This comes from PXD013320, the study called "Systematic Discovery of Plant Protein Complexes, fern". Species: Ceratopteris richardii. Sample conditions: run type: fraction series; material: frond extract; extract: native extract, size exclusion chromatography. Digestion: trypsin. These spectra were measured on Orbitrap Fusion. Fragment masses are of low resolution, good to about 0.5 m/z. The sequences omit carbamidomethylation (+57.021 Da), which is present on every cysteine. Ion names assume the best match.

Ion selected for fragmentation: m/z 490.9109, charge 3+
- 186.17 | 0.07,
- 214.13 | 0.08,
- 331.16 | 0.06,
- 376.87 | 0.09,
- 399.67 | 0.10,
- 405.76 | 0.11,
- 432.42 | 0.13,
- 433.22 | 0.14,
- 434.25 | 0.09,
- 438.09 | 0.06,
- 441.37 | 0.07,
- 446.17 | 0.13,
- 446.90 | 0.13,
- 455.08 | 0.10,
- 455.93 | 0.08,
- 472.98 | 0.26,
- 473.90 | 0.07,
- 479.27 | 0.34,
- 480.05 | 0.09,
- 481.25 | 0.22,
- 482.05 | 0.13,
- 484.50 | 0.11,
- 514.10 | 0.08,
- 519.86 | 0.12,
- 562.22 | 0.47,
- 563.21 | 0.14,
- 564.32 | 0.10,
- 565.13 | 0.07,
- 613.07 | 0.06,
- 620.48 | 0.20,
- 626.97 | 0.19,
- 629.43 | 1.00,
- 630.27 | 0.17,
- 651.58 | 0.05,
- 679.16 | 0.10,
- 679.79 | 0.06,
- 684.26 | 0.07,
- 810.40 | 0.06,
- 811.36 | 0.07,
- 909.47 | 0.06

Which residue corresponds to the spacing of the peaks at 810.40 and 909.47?
For a gap of 99.07, the match is valine (V), with residue mass 99.07.

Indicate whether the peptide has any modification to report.
Negative.

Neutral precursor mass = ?
By the relation M = (m/z − 1.00728) × 3, M is 1469.711 Da.

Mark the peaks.
629.43 [y12++], 562.22 [y5], 620.48 [y12-H2O++], 433.22 [y4], 446.17 [b4-H2O or b9-H2O++], 432.42 [y8++], 519.86 [b10++], 405.76 [b8++], 455.08 [b9++], 679.16 [y13++], 214.13 [b2], 186.17 [a2], 331.16 [y6++], 810.40 [b8], 909.47 [b9]

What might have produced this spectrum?
  NVIHGSDSVESAQK (almost certain, 99%)

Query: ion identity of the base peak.
m/z 629.43: y12++, the last 12 residues (IHGSDSVESAQK), charge 2+.

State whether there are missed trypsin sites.
Zero missed sites.